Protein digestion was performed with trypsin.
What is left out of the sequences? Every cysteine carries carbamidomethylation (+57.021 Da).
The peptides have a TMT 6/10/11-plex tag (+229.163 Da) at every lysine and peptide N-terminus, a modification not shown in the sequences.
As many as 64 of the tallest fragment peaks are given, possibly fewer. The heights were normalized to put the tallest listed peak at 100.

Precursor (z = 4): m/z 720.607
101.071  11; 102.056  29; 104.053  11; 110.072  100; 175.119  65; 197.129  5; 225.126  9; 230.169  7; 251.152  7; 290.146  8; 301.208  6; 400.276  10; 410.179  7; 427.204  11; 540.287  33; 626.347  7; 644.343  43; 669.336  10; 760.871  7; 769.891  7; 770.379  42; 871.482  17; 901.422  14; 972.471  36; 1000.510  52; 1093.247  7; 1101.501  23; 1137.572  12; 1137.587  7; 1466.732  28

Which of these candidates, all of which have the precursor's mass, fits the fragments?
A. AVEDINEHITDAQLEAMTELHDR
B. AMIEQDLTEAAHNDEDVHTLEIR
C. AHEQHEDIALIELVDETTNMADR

Choose A, AVEDINEHITDAQLEAMTELHDR.

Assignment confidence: very strong
Interpreted peaks:
101.071 imm(Q)
102.056 imm(E)
104.053 imm(M)
110.072 imm(H)
175.119 y1
230.169 tag ion
251.152 internal HI
290.146 y2
301.208 b1
400.276 b2
410.179 y3-NH3
427.204 y3
540.287 y4
644.343 b4
669.336 y5
760.871 b12-NH3++
770.379 y6
871.482 b6
901.422 y7
972.471 y8
1000.510 b7
1101.501 y9
1137.572 b8
1466.732 b11